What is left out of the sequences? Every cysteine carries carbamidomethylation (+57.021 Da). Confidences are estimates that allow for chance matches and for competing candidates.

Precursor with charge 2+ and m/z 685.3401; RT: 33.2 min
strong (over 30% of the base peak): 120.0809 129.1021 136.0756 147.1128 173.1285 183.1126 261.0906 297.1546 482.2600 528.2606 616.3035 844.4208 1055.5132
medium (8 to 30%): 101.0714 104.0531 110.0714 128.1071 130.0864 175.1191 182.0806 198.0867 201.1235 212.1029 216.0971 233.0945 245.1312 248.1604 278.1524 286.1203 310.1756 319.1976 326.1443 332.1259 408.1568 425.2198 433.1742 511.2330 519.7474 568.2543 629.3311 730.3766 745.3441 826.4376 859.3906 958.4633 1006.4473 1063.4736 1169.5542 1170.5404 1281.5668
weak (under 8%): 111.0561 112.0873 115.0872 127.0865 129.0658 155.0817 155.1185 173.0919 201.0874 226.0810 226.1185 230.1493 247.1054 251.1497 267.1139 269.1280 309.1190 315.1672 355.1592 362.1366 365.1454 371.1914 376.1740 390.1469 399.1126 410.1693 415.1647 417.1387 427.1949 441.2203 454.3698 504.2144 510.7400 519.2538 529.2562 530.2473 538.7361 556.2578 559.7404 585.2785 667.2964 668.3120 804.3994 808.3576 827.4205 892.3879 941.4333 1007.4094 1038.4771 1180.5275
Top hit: VTNPNNTFYATK
Certainty: 99%
Mods: none | Formula: C61H92N16O20 | Calculated monoisotopic mass: 1368.6674 Da | Precursor error: -1.3 ppm | Share of listed intensity explained: 58% | Cleavages seen: 10 of 11 | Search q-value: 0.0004 | Observed mass: 1368.666 Da | Stretches of unproven order: V1-T2
Explained peaks: y1 = 147.1128, y2 = 248.1604, y3 = 319.1976, y4 = 482.2600, y5 = 629.3311, y6 = 730.3766, y7 = 844.4208, y8 = 958.4633, y9 = 1055.5132, y9^2 = 528.2606, y10 = 1169.5542, y10^2 = 585.2785, b2 = 201.1235, b3 = 315.1672, y1-H2O = 129.1021, y1-NH3 = 130.0864, y2-H2O = 230.1493, y8-NH3 = 941.4333, y9-H2O^2 = 519.2538, y9-NH3^2 = 519.7474, b2-H2O = 183.1126, b3-H2O = 297.1546, a2 = 173.1285, int. AT-H2O = 155.0817, int. AT = 173.0919, int. TN-H2O = 198.0867, int. NP = 212.1029, int. TN = 216.0971, int. NPN = 326.1443, int. TNPN = 427.1949, imm(F) = 120.0809, imm(Y) = 136.0756

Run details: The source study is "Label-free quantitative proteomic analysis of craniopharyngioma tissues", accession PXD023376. The sample was obtained from Homo sapiens. Sample details: material: tumor tissue; clinical group: adamantinomatous craniopharyngioma. Peptides were produced with trypsin as the protease. For these measurements the instrument was Q Exactive Plus and fragmentation was done by HCD.